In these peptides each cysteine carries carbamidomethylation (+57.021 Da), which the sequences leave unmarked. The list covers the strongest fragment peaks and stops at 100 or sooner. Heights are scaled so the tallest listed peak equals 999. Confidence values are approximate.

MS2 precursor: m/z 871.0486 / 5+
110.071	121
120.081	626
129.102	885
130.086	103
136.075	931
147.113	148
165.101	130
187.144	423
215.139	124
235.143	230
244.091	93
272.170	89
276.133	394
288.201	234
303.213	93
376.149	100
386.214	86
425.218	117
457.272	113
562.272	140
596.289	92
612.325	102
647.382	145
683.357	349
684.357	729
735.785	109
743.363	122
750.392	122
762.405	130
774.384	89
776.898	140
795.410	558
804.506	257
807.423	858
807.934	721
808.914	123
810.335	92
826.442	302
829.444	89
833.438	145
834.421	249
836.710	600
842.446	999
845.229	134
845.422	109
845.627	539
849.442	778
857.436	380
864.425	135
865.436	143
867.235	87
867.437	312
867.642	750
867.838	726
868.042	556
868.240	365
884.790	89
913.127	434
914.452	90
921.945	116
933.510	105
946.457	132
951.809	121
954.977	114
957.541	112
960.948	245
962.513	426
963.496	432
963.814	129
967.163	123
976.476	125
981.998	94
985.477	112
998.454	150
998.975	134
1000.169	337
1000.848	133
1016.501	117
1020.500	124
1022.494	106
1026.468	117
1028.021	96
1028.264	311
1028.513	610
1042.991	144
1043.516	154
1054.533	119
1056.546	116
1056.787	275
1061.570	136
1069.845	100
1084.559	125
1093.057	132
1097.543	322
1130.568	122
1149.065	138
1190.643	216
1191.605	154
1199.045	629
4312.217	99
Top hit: KLALQLHPDRNPDDPQAQEKFQDLGAAYEVLSDSEKRK isolated at M+1, probability 0.85
Theoretical neutral mass: 4349.2040 Da
Explained intensity: 41%
Backbone bonds with an ion: 15 of 37
Source protein: DnaJ homolog subfamily B member 11 (DNAJB11, Q9UBS4)
Location: 47-84
Order taken from the database: L2-H7, P8-D14, P15-K20, G25-Y28, E29-V30, S34-K36
Fragment assignments: imm(H) at 110.071 | imm(F) at 120.081 | y1-H2O at 129.102 | y1-NH3 at 130.086 | imm(Y) at 136.075 | y1 at 147.113 | y4-NH3 2+ at 272.170 | y2 at 303.213 | y7 2+ at 425.218 | y5 at 647.382 | y6 at 762.405 | y14 2+ at 776.898 | b7 at 804.506 | b14 2+ at 807.423 | y15 2+ at 833.438 | y37 5+ at 845.229 | y7 at 849.442 | b22 3+ at 857.436 | precursor-H2O 5+ at 867.235 | precursor-NH3 5+ at 867.437 | precursor-NH3 5+ isotope at 867.642 | precursor-NH3 5+ 2nd isotope at 867.838 | precursor-NH3 5+ 3rd isotope at 868.042 | y24 3+ at 913.127 | y17-NH3 2+ at 946.457 | y17 2+ at 954.977 | y8 at 962.513 | y18 2+ at 1028.513 | y10 at 1190.643

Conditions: The sample is from Homo sapiens. Protein digestion was performed with trypsin. Fragmentation by HCD.